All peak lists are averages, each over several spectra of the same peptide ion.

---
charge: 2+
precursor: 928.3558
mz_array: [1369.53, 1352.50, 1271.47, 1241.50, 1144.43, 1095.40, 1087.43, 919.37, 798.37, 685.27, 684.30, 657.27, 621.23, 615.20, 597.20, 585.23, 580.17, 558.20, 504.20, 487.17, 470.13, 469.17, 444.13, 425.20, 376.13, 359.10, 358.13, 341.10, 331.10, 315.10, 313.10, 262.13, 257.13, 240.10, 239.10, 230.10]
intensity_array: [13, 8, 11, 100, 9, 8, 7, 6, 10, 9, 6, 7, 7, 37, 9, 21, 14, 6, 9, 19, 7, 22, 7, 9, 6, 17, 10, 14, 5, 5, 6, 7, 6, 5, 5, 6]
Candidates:
* C[+39.9949]NTQQPGC[+57.0215]ENVC[+57.0215]YDK - 99%
Monoisotopic mass: 1854.6971 Da | Intensity explained: 81% | From protein: Gap junction alpha-1 protein (Gja1, P08050) | Protein positions: 54-68 | Protein's organism: Rattus norvegicus | Order not fixed by the main ion series: C1-T3, C8-E9, D14-K15
Marked peaks: y2 at 262.13, a3 at 331.10, b3-H2O at 341.10, b3 at 359.10, y3 at 425.20, b4-H2O at 469.17, b4-NH3 at 470.13, b4 at 487.17, internal PGC[+57.0215]EN at 558.20, y4 at 585.23, b5-H2O at 597.20, b5 at 615.20, y10^2 at 621.23, internal PGC[+57.0215]ENV at 657.27, y5 at 684.30, y11^2 at 685.27, y6 at 798.37, p-H2O^2 at 919.37, y8 at 1087.43, y9 at 1144.43, y10 at 1241.50, b11 at 1271.47, y11-NH3 at 1352.50, y11 at 1369.53

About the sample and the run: The analysed material came from Rattus norvegicus. The spectra were recorded with CID fragmentation.